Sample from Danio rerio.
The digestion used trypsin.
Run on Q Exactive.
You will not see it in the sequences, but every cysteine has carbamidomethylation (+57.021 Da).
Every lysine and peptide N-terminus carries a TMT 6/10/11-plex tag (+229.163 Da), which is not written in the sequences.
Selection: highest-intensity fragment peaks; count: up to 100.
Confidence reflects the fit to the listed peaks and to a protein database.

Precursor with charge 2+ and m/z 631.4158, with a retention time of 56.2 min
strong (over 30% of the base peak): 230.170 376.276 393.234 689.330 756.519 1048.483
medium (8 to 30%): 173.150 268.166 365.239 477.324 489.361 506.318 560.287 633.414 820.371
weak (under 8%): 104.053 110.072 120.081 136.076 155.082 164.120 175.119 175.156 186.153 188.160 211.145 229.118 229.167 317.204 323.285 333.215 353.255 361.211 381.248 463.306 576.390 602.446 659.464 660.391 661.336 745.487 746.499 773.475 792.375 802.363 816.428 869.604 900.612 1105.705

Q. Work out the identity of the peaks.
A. y1 +K (376.276) | y2 +I (489.361) | y3 +I (602.446) | y4 +G (659.464) | y5 +P (756.519) | y6 +L (869.604) | b1 +Y (393.234) | b2 +L (506.318) | b4 +PG (660.391) | b5 +I (773.475) | a1 (365.239) | a5 (745.487) | int LPG (268.166) | int LPGI (381.248) | immonium Y (136.076) | intact tag (230.170)

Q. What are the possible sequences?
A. {"YLPGIIK": "99%"}

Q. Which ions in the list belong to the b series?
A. b1, b2, b4 and b5.